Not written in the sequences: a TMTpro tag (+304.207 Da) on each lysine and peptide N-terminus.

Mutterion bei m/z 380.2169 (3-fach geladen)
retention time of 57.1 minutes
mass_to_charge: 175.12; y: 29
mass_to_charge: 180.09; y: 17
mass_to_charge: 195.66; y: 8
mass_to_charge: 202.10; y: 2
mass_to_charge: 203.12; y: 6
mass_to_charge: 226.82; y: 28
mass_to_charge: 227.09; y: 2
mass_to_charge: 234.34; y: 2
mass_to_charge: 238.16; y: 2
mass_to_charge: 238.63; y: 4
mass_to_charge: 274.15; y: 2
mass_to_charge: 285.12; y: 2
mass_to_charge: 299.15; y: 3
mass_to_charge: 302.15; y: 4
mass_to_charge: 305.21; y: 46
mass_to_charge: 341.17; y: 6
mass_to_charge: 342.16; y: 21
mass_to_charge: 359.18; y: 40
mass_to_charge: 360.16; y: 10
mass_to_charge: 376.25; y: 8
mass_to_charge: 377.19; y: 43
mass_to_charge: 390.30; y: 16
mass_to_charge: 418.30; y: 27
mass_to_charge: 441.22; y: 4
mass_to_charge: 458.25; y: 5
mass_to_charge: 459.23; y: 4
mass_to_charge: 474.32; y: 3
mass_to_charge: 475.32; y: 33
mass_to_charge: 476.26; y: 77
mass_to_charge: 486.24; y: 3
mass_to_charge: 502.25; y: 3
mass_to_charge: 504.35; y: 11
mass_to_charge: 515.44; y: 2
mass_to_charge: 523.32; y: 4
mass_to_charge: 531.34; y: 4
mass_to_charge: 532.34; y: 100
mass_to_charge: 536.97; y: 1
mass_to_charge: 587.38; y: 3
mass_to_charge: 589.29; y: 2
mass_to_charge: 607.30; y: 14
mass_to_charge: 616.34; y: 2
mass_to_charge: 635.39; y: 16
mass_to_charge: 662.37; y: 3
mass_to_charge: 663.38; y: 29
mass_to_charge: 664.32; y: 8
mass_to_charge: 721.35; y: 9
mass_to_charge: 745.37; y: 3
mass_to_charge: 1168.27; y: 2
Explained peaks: 175.12 y1 +R; 377.19 y2 +W(+15.99); 476.26 y3 +V; 238.63 y3^2; 607.30 y4 +M; 664.32 y5 +G; 721.35 y6 +G; 418.30 b1 +L; 475.32 b2 +G; 532.34 b3 +G; 663.38 b4 +M; 359.18 y2-18; 360.16 y2-17; 458.25 y3-18; 459.23 y3-17; 589.29 y4-18; 390.30 a1; 504.35 a3; 635.39 a4; 274.15 int(VW(+15.99)-28); 302.15 int(VW(+15.99)); 305.21 tag ion
Possible identities: {"LGGMVW(+15.99)R": 0.90}
Modifications: oxidation on W6; Elemental formula: C45[13C]7H84N12[15N]2O12S; Precursor error: -0.1 ppm; Bond coverage: 6 of 6; Neutral mass: 1137.629 Da; Order taken from the database: none

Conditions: Proteins were digested with trypsin. MS instrument: Orbitrap Fusion Lumos.